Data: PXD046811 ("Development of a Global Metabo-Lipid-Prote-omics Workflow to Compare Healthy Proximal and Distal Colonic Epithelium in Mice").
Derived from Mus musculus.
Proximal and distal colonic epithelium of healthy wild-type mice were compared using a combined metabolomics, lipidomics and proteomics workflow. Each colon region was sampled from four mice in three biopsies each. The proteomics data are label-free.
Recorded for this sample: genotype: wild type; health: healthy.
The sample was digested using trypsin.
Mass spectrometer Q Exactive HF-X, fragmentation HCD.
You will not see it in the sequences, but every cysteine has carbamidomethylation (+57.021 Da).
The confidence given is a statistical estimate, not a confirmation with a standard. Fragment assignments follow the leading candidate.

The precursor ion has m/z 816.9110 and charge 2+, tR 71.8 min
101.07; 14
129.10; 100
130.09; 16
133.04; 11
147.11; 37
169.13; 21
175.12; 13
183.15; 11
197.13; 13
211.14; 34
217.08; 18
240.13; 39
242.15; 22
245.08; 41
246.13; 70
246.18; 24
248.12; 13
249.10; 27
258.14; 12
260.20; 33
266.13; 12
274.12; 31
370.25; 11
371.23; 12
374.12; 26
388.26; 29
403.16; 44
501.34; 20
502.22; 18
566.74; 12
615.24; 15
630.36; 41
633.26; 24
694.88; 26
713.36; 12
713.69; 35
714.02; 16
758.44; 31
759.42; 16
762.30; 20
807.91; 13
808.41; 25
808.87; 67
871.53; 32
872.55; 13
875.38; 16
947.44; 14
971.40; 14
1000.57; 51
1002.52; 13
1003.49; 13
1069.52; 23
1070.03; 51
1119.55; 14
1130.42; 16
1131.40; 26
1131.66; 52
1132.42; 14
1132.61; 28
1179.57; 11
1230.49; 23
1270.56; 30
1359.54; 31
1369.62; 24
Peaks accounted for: 147.11 = y1; 260.20 = y2; 388.26 = y3; 501.34 = y4; 758.44 = y6; 871.53 = y7; 1000.57 = y8; 694.88 = y11(2+); 245.08 = b2; 374.12 = b3; 502.22 = b4; 633.26 = b5; 762.30 = b6; 875.38 = b7; 566.74 = b9(2+); 129.10 = y1-18; 130.09 = y1-17; 370.25 = y3-18; 615.24 = b5-18; 217.08 = a2; 807.91 = parent-18(2+); 808.41 = parent-17(2+); 101.07 = immonium Q
Top hit: DEEKMELQEIQLK
Est. probability: 50%
Also possible: DEEKMEIQEIQLK (50%)